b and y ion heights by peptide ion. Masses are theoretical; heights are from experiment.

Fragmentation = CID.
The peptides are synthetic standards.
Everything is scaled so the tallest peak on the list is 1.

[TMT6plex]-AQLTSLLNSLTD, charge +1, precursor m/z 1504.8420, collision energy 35
429.266(0.070) [b2]
542.350(0.290) [b3]
643.398(0.320) [b4]
730.430(0.430) [b5]
843.514(0.700) [b6]
956.598(0.920) [b7]
1070.641(1.000) [b8]
1076.583(0.010) [y10]
1157.673(0.530) [b9]
1204.642(0.010) [y11]
1270.757(0.600) [b10]
1371.804(0.970) [b11]

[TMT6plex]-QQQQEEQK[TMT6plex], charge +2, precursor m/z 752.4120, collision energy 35
358.229(0.760) [b1]
376.276(0.720) [y1]
381.713(0.020) [y4²⁺]
445.743(0.030) [y5²⁺]
486.287(0.390) [b2]
504.334(0.840) [y2]
509.772(0.050) [y6²⁺]
573.801(0.040) [y7²⁺]
614.346(0.340) [b3]
633.377(0.830) [y3]
742.405(0.410) [b4]
762.419(0.260) [y4]
871.447(0.500) [b5]
890.478(0.470) [y5]
1000.490(1.000) [b6]
1018.537(0.570) [y6]
1128.548(0.700) [b7]
1146.595(0.770) [y7]

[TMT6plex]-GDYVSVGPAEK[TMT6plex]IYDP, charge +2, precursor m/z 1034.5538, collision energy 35
402.219(0.030) [b2]
565.282(0.020) [b3]
664.350(0.030) [b4]
751.382(0.030) [b5]
781.435(0.050) [b11²⁺]
837.977(0.040) [b12²⁺]
850.451(0.030) [b6]
907.472(0.020) [b7]
919.509(0.080) [b13²⁺]
977.022(1.000) [b14²⁺]
1161.635(0.010) [y8]
1204.605(0.010) [b10]
1218.657(0.040) [y9]
1404.757(0.020) [y11]
1666.889(0.010) [y13]

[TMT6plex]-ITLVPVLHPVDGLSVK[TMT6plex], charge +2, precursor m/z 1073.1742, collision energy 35
343.254(0.060) [b1]
376.276(0.100) [y1]
444.302(0.180) [b2]
475.344(0.030) [y2]
557.386(0.470) [b3]
562.376(0.070) [y3]
590.848(0.010) [y9²⁺]
656.454(0.910) [b4]
675.460(0.020) [y4]
732.482(0.500) [y5]
745.451(0.080) [y12²⁺]
753.507(0.020) [b5]
792.490(0.020) [b13²⁺]
794.985(0.030) [y13²⁺]
847.509(0.070) [y6]
851.527(0.110) [y14²⁺]
852.576(0.230) [b6]
902.051(0.050) [y15²⁺]
946.577(0.040) [y7]
965.660(0.230) [b7]
1043.630(0.630) [y8]
1102.719(0.200) [b8]
1180.689(0.220) [y9]
1199.771(0.020) [b9]
1293.773(0.100) [y10]
1298.840(0.020) [b10]
1392.841(0.020) [y11]
1413.867(0.270) [b11]
1470.888(0.010) [b12]
1489.894(1.000) [y12]
1583.972(0.020) [b13]
1588.962(0.080) [y13]
1702.047(0.030) [y14]
1770.073(0.030) [b15]
1803.094(0.040) [y15]

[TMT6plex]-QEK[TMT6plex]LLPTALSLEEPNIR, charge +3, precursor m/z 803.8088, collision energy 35
358.229(0.020) [b1]
402.246(0.020) [y3]
422.768(0.160) [b3²⁺]
479.254(0.350) [y8²⁺]
487.271(0.040) [b2]
499.299(0.270) [y4]
535.796(1.000) [y9²⁺]
571.314(0.020) [y10²⁺]
584.379(0.060) [b6²⁺]
621.838(0.020) [y11²⁺]
628.341(0.150) [y5]
634.903(0.090) [b7²⁺]
670.364(0.280) [y12²⁺]
726.963(0.420) [b9²⁺]
757.384(0.200) [y6]
770.479(0.410) [b10²⁺]
783.448(0.460) [y14²⁺]
827.021(0.070) [b11²⁺]
844.529(0.050) [b3]
870.468(0.110) [y7]
891.542(0.260) [b12²⁺]
956.064(0.210) [b13²⁺]
957.500(0.280) [y8]
962.077(0.060) [y15²⁺]
1004.590(0.030) [b14²⁺]
1026.599(0.080) [y16²⁺]
1061.612(0.040) [b15²⁺]
1070.697(0.200) [b5]
1118.154(0.080) [b16²⁺]
1141.621(0.080) [y10]
1242.669(0.010) [y11]
1268.798(0.010) [b7]
1339.722(0.460) [y12]
1452.806(0.030) [y13]

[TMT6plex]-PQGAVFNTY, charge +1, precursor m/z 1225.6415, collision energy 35
455.282(0.190) [b2]
512.303(0.250) [b3]
583.340(0.720) [b4]
682.409(1.000) [b5]
829.477(0.660) [b6]
943.520(0.870) [b7]
1044.568(0.720) [b8]

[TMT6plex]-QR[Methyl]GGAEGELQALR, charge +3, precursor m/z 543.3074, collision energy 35
175.119(0.140) [y1]
264.676(0.030) [b2²⁺]
288.203(0.080) [y2]
293.187(0.030) [b3²⁺]
300.695(0.040) [y5²⁺]
321.698(0.030) [b4²⁺]
357.216(0.070) [b5²⁺]
358.229(0.080) [b1]
359.240(0.190) [y3]
365.216(0.030) [y6²⁺]
421.738(0.420) [b6²⁺]
450.248(0.080) [b7²⁺]
458.248(0.090) [y8²⁺]
487.299(0.340) [y4]
493.767(0.120) [y9²⁺]
514.770(0.670) [b8²⁺]
522.278(1.000) [y10²⁺]
528.346(0.480) [b2]
550.788(0.020) [y11²⁺]
571.312(0.120) [b9²⁺]
585.367(0.020) [b3]
600.383(0.400) [y5]
635.847(0.630) [y12²⁺]
642.388(0.350) [b4]
670.860(0.640) [b11²⁺]
713.426(0.080) [b5]
727.402(0.440) [b12²⁺]
729.425(0.220) [y6]
786.447(0.380) [y7]
842.468(0.020) [b6]
899.490(0.020) [b7]
915.489(0.070) [y8]
986.527(0.030) [y9]
1028.532(0.030) [b8]
1043.548(0.030) [y10]
1100.569(0.030) [y11]
1141.616(0.020) [b9]

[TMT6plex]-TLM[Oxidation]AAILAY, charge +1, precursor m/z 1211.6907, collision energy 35
444.302(0.040) [b2]
591.337(0.050) [b3]
662.374(0.090) [b4]
733.412(0.340) [b5]
846.496(0.690) [b6]
959.580(0.860) [b7]
1030.617(1.000) [b8]

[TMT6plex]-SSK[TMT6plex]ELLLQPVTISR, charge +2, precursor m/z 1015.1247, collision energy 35
317.202(0.020) [b1]
375.235(0.030) [y3]
404.234(0.030) [b2]
457.277(0.010) [y8²⁺]
476.283(0.100) [y4]
570.361(0.010) [y10²⁺]
575.351(0.040) [y5]
615.397(0.260) [b7²⁺]
672.404(0.810) [y6]
679.426(0.900) [b8²⁺]
727.953(0.030) [b9²⁺]
761.492(0.220) [b3]
777.487(0.110) [b10²⁺]
800.462(0.370) [y7]
813.511(0.160) [y12²⁺]
828.011(0.090) [b11²⁺]
857.027(0.380) [y13²⁺]
884.553(0.040) [b12²⁺]
890.535(0.550) [b4]
913.547(0.450) [y8]
928.069(0.210) [b13²⁺]
1003.619(0.190) [b5]
1026.631(0.240) [y9]
1116.703(0.650) [b6]
1139.715(0.470) [y10]
1229.787(0.640) [b7]
1268.757(0.250) [y11]
1357.846(1.000) [b8]
1454.898(0.020) [b9]
1553.967(0.090) [b10]
1626.015(0.040) [y12]
1655.014(0.040) [b11]
1713.047(0.090) [y13]
1768.098(0.030) [b12]
1855.130(0.120) [b13]

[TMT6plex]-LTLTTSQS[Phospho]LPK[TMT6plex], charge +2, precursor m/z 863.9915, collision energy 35
343.254(0.100) [b1]
376.276(0.300) [y1]
444.302(0.080) [b2]
473.328(1.000) [y2]
535.278(0.030) [y7²⁺]
557.386(0.170) [b3]
585.802(0.030) [y8²⁺]
586.413(0.470) [y3]
658.434(0.240) [b4]
692.868(0.030) [y10²⁺]
753.411(0.130) [y4]
759.481(0.140) [b5]
846.513(0.550) [b6]
968.502(0.070) [y6]
974.572(0.200) [b7]
1069.549(0.100) [y7]
1141.570(0.020) [b8]
1170.597(0.080) [y8]
1254.654(0.030) [b9]
1283.681(0.050) [y9]
1351.707(0.040) [b10]
1384.729(0.070) [y10]

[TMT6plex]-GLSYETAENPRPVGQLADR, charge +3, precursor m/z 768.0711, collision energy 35
287.192(0.020) [b1]
400.276(0.040) [b2]
474.267(0.010) [y4]
487.308(0.030) [b3]
506.288(0.010) [y9²⁺]
554.815(0.120) [y10²⁺]
611.836(0.460) [y11²⁺]
650.371(0.050) [b4]
659.347(0.040) [y6]
711.876(0.020) [y13²⁺]
724.373(0.120) [b11²⁺]
758.416(0.020) [y7]
779.414(0.090) [b5]
822.433(0.040) [b13²⁺]
826.921(0.030) [y15²⁺]
850.944(0.020) [b14²⁺]
855.468(0.180) [y8]
880.461(0.050) [b6]
908.453(0.040) [y16²⁺]
914.973(0.120) [b15²⁺]
951.498(0.090) [b7]
971.515(0.090) [b16²⁺]
1007.034(0.080) [b17²⁺]
1008.511(0.050) [y18²⁺]
1064.547(1.000) [b18²⁺]
1080.541(0.190) [b8]
1194.584(0.090) [b9]

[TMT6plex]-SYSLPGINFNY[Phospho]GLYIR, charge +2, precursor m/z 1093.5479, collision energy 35
317.202(0.030) [b1]
451.266(0.030) [y3]
480.266(0.140) [b2]
567.298(0.380) [b3]
621.372(0.040) [y5]
680.382(0.590) [b4]
753.861(0.030) [y12²⁺]
777.434(0.020) [b5]
810.403(0.010) [y13²⁺]
834.456(0.070) [b6]
864.402(0.040) [y6]
947.540(0.190) [b7]
978.444(0.060) [y7]
1061.583(0.130) [b8]
1125.513(0.110) [y8]
1208.651(0.040) [b9]
1239.556(0.220) [y9]
1322.694(0.030) [b10]
1352.640(0.060) [y10]
1409.661(0.200) [y11]
1506.714(1.000) [y12]
1565.724(0.020) [b11]
1619.798(0.040) [y13]
1706.830(0.070) [y14]
1735.829(0.020) [b13]
1869.894(0.030) [y15]
1898.893(0.020) [b14]

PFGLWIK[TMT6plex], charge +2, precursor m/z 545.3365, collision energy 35
245.128(0.100) [b2]
302.150(0.250) [b3]
376.276(0.750) [y1]
415.234(0.350) [b4]
489.360(0.900) [y2]
496.810(0.100) [y6²⁺]
601.313(0.400) [b5]
675.439(1.000) [y3]
714.397(0.350) [b6]
788.523(0.050) [y4]
845.545(0.300) [y5]